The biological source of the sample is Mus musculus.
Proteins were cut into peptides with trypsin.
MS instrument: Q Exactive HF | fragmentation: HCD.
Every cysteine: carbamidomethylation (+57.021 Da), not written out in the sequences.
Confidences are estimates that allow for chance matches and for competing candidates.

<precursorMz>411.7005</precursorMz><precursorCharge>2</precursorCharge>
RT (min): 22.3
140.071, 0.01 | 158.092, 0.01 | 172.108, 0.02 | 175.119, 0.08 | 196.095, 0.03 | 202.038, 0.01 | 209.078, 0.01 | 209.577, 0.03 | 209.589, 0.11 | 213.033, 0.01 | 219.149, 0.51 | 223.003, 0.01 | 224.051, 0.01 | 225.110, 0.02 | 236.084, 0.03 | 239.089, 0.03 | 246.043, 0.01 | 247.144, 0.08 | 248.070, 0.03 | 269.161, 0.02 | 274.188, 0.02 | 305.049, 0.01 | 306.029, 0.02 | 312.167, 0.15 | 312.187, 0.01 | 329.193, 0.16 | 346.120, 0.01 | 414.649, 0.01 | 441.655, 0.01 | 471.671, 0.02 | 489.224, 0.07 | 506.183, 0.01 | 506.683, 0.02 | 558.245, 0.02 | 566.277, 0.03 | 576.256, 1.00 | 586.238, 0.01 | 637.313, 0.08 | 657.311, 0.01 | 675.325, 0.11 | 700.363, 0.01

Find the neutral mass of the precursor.
Neutral mass = 2 × (m/z − 1.00728) = 821.386 Da.

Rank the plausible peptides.
  FVSCPGR (prob. 99%)

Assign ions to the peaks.
y1-NH3+ 158.092
y1+ 175.119
a2+ 219.149
b2+ 247.144
internal-SC 248.070
y3-NH3+ 312.167
y3+ 329.193
y4+ 489.224
y5-H2O+ 558.245
y5+ 576.256
y6-H2O+ 657.311
y6+ 675.325

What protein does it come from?
Hemopexin (Hpx, Q91X72), residues 227 to 233; number of other genes with the same peptide: 1.

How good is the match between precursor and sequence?
Calc. m/z 411.7000, error +1.3 ppm.

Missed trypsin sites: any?
No site was missed.